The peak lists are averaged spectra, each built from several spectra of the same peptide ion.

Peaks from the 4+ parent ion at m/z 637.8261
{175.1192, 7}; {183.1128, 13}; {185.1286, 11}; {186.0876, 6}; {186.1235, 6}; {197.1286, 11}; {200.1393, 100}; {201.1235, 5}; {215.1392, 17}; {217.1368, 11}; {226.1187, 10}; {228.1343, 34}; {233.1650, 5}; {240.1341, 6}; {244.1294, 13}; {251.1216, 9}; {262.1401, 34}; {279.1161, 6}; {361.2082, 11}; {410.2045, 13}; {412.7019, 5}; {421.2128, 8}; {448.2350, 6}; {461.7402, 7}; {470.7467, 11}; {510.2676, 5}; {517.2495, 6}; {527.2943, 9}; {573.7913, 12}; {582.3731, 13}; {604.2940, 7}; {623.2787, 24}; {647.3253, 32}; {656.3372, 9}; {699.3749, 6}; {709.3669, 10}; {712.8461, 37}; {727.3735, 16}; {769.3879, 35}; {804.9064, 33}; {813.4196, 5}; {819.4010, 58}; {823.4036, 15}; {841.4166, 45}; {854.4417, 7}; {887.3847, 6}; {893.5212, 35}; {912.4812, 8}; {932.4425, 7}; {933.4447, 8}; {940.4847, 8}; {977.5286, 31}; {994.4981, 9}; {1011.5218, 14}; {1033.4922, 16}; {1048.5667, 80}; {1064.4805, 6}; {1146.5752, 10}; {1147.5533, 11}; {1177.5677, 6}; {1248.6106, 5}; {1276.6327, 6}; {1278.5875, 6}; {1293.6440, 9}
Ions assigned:
185.1286	internal AL
186.0876	internal AN
215.1392	a2
244.1294	y2-H2O
251.1216	internal MF-CO
262.1401	y2
279.1161	internal MF
361.2082	y3
412.7019	b7-NH3^2+
421.2128	b7^2+
461.7402	b8-H2O^2+
470.7467	b8^2+
510.2676	b4-H2O
517.2495	y9^2+
527.2943	internal LREQ
573.7913	y10^2+
604.2940	y5
647.3253	y11^2+
656.3372	b5
699.3749	a6
709.3669	b6-H2O
712.8461	y12^2+
727.3735	b6
769.3879	y13^2+
804.9064	y14^2+
813.4196	a7
823.4036	b7-H2O
841.4166	b7
854.4417	y15^2+
912.4812	a8
932.4425	y8
933.4447	y8 iso1
940.4847	b8
994.4981	b9-NH3
1011.5218	b9
1033.4922	y9
1146.5752	y10
1293.6440	y11
Matches:
  ELREQANVALMFLTGRDNEVDK, 99%
Bonds covered: 13 of 21
From protein: Aerobic respiration control protein ArcA (arcA, P0A9Q1)
Position in protein: 68-89
Order taken from the database: E1-Q5, G15-D17, N18-E19, D21-K22

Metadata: The biological source of the sample is Escherichia coli. Frag. method: HCD.